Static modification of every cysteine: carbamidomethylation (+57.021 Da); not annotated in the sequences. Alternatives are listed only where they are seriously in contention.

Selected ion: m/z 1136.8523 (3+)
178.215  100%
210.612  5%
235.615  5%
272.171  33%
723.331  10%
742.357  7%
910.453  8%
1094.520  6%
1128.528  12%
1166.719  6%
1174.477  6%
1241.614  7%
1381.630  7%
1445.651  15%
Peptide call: AYHEQLSVAEITNACFEPANQM[Oxidation]VK[GG]CDPR 0.60
Neutral mass: 3407.535 Da
Interpreted peaks: y2 +PR at 272.171, y11 at 1445.651, y11^2 at 723.331, b6 at 742.357, b10 at 1128.528, b11 +I at 1241.614, y23-H2O^2 at 1381.630

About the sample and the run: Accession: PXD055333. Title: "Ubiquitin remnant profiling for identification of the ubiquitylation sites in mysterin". Organism of origin: Homo sapiens. The sample: strain: HEK293T; material: cells; genotype: mysterin RZ finger mutant (H4509A) overexpression; extract: K-ε-GG ubiquitin remnant peptide enrichment. For digestion, trypsin was used. Mass spectrometer Orbitrap Fusion Lumos, fragmentation HCD.